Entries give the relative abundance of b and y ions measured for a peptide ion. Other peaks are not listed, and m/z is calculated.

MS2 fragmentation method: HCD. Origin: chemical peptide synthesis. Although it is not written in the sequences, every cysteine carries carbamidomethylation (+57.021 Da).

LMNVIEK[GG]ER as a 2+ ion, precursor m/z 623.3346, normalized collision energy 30
- 175.119: 1100 y1
- 245.132: 1899 b2
- 304.162: 500 y2
- 359.175: 3601 b3
- 394.717: 300 y5 2+
- 444.251: 300 y6 2+
- 458.243: 1200 b4
- 501.272: 300 y7 2+
- 546.299: 1600 y3
- 566.793: 600 y8 2+
- 571.327: 100 b5
- 675.342: 5098 y4
- 788.426: 10000 y5
- 887.495: 3000 y6
- 1001.537: 7300 y7
- 1132.578: 700 y8

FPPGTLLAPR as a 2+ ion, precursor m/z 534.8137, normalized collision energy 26
- 245.128: 3000 b2
- 272.172: 200 y2
- 342.181: 100 b3
- 343.209: 200 y3
- 412.753: 1700 y8 2+
- 456.293: 300 y4
- 461.279: 7798 y9 2+
- 569.377: 200 y5
- 670.425: 200 y6
- 727.446: 600 y7
- 824.499: 10000 y8
- 921.552: 100 y9

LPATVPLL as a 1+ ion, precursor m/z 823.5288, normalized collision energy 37
- 211.144: 10000 b2
- 245.186: 2122 y2
- 282.181: 3030 b3
- 342.239: 4243 y3
- 383.229: 5454 b4
- 441.307: 303 y4
- 482.297: 606 b5

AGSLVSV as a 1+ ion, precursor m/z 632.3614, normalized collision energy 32
- 118.086: 375 y1
- 129.066: 375 b2
- 205.118: 2625 y2
- 216.098: 6123 b3
- 304.187: 1125 y3
- 329.182: 10000 b4
- 428.250: 3000 b5
- 515.282: 750 b6

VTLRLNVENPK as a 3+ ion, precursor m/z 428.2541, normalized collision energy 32
- 147.113: 800 y1
- 201.123: 800 b2
- 244.166: 5801 y2
- 358.208: 1000 y3
- 470.309: 100 b4
- 485.277: 400 y8 2+
- 487.251: 500 y4
- 541.819: 5098 y9 2+
- 586.320: 300 y5
- 592.343: 10000 y10 2+
- 697.436: 900 b6
- 700.362: 200 y6
- 813.446: 300 y7

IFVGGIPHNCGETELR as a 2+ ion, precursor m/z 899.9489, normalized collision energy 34
- 175.119: 1899 y1
- 261.160: 2500 b2
- 288.203: 1500 y2
- 417.246: 100 y3
- 474.271: 600 b5
- 518.293: 700 y4
- 558.249: 2000 y9 2+
- 606.775: 3401 y10 2+
- 704.357: 600 y6
- 769.873: 200 y14 2+
- 843.407: 200 y15 2+
- 864.388: 1100 y7
- 978.431: 2900 y8
- 1115.490: 900 y9
- 1212.543: 10000 y10
- 1382.648: 200 y12
- 1439.670: 1300 y13
- 1538.738: 500 y14

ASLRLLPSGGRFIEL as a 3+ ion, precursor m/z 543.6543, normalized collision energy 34
- 132.102: 4099 y1
- 159.076: 600 b2
- 214.634: 300 b4 2+
- 261.145: 200 y2
- 271.176: 600 b5 2+
- 327.719: 500 b6 2+
- 376.245: 400 b7 2+
- 428.262: 2800 b4
- 488.267: 2000 y9 2+
- 541.346: 4600 b5
- 554.833: 2000 b11 2+
- 628.367: 1500 b12 2+
- 654.430: 10000 b6
- 677.398: 100 y5
- 679.401: 300 y12 2+
- 684.909: 2000 b13 2+
- 734.420: 1100 y6
- 735.943: 3701 y13 2+
- 749.430: 6499 b14 2+
- 779.459: 1000 y14 2+
- 791.441: 3999 y7
- 838.515: 300 b8
- 878.473: 5200 y8
- 975.526: 3999 y9

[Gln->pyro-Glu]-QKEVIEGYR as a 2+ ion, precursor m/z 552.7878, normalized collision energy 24
- 175.119: 1000 y1
- 240.134: 3999 b2
- 319.169: 300 y5 2+
- 338.182: 500 y2
- 369.177: 3201 b3
- 395.204: 5298 y3
- 433.224: 200 y7 2+
- 468.245: 6401 b4
- 524.246: 9302 y4
- 581.329: 3501 b5
- 637.330: 10000 y5
- 710.372: 1600 b6
- 736.399: 3301 y6
- 865.441: 3401 y7

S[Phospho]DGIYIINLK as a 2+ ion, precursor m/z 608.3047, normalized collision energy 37
- 147.113: 3301 y1
- 260.197: 2500 y2
- 283.033: 1600 b2
- 340.054: 2100 b3
- 374.240: 4900 y3
- 487.324: 5898 y4
- 600.408: 3999 y5
- 763.471: 10000 y6
- 876.555: 1700 y7
- 933.577: 700 y8
- 1048.604: 500 y9

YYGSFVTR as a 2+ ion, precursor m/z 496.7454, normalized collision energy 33
- 175.119: 1100 y1
- 276.167: 200 y2
- 327.134: 500 b2
- 375.235: 300 y3
- 384.155: 100 b3
- 522.303: 500 y4
- 609.336: 800 y5
- 666.357: 10000 y6
- 829.420: 3000 y7

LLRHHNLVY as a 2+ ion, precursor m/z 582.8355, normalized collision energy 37
- 182.081: 300 y1
- 227.175: 100 b2
- 281.150: 100 y2
- 329.201: 1500 b5 2+
- 383.277: 800 b3
- 386.222: 10000 b6 2+
- 442.764: 1801 b7 2+
- 520.335: 1400 b4
- 657.394: 1200 b5
- 771.437: 700 b6
- 884.521: 200 b7
- 938.495: 100 y7

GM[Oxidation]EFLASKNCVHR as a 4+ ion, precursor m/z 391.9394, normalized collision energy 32
- 156.593: 400 y2 2+
- 175.119: 5498 y1
- 205.064: 2000 b2
- 286.142: 200 y4 2+
- 300.820: 700 y7 3+
- 312.178: 6401 y2
- 324.500: 1000 y8 3+
- 334.107: 1700 b3
- 343.164: 1200 y5 2+
- 362.194: 800 y9 3+
- 407.211: 4299 y6 2+
- 411.246: 2200 y3
- 450.727: 7900 y7 2+
- 481.175: 600 b4
- 486.246: 9199 y8 2+
- 542.788: 2100 y9 2+
- 571.277: 4199 y4
- 616.322: 100 y10 2+
- 685.320: 10000 y5
- 813.415: 900 y6
- 900.447: 1000 y7
- 971.484: 200 y8

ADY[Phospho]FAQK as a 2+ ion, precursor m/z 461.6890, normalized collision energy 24
- 147.113: 3101 y1
- 187.071: 3899 b2
- 275.171: 1400 y2
- 346.208: 2000 y3
- 426.170: 2900 y6 2+
- 430.101: 3601 b3
- 493.277: 3201 y4
- 577.169: 2000 b4
- 648.207: 1600 b5
- 736.307: 10000 y5
- 776.265: 600 b6
- 851.333: 8101 y6